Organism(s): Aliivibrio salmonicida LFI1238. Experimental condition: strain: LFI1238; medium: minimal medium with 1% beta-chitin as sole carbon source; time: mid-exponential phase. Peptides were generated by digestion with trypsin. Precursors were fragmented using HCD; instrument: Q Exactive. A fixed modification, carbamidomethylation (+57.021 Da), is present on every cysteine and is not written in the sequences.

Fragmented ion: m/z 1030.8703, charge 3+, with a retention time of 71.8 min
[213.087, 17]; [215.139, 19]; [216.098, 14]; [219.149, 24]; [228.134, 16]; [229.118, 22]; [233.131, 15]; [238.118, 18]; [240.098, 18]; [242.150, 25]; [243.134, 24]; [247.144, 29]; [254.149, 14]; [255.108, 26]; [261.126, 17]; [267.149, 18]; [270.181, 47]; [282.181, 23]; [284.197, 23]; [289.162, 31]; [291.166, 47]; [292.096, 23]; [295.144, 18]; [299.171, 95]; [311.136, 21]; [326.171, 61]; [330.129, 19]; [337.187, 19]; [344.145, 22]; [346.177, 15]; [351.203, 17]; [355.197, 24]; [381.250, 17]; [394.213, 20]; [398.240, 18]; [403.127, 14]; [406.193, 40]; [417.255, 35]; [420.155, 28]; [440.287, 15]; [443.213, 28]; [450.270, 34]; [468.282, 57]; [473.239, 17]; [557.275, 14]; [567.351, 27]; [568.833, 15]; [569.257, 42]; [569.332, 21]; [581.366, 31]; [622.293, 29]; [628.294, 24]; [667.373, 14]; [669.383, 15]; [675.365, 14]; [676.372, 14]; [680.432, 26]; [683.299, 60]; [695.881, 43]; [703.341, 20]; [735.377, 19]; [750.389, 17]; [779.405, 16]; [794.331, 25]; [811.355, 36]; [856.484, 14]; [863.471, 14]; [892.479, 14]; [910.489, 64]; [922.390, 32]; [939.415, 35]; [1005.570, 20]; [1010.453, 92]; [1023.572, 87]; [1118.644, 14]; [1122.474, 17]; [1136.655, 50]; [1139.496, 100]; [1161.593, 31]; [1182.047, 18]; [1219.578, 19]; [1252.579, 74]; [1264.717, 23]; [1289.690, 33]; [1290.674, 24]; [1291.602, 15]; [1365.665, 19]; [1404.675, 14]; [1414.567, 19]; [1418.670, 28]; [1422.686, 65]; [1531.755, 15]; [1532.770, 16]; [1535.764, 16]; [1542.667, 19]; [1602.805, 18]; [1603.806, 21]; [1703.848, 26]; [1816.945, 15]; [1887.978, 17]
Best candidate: LPASVLVDDLIQSGM(ox)IGLLEAQQNYDGSK (prob. 0.90)
Calculated monoisotopic mass: 3089.5591 Da | Error: +9.7 ppm | Bonds covered: 20 of 28 | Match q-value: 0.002 | Precursor neutral mass: 3089.589 Da | Residues the ladder does not order: L1-A3, S4-V5, S13-M15, G27-K29
What each peak is: 215.139 [LE-CO internal]; 216.098 [QS internal]; 229.118 [DL internal]; 233.131 [M(ox)I-CO internal]; 242.150 [IQ internal]; 243.134 [LE internal]; 261.126 [M(ox)I internal]; 282.181 [b3]; 284.197 [IGL internal]; 291.166 [y3]; 292.096 [SGM(ox) internal]; 330.129 [VDD internal]; 344.145 [DDL internal]; 351.203 [b4-H2O]; 355.197 [PASV internal]; 406.193 [y4]; 420.155 [QSGM(ox) internal]; 440.287 [a5]; 443.213 [LVDD internal]; 450.270 [b5-H2O]; 468.282 [b5]; 567.351 [PASVLV internal]; 569.257 [y5]; 581.366 [b6]; 680.432 [b7]; 683.299 [y6]; 794.331 [y7-NH3]; 811.355 [y7]; 892.479 [b9-H2O]; 910.489 [b9]; 922.390 [y8-NH3]; 939.415 [y8]; 1005.570 [b10-H2O]; 1010.453 [y9]; 1023.572 [b10]; 1118.644 [b11-H2O]; 1122.474 [y10-NH3]; 1136.655 [b11]; 1139.496 [y10]; 1252.579 [y11]; 1264.717 [b12]; 1365.665 [y12]; 1404.675 [y13-H2O]; 1422.686 [y13]; 1535.764 [y14]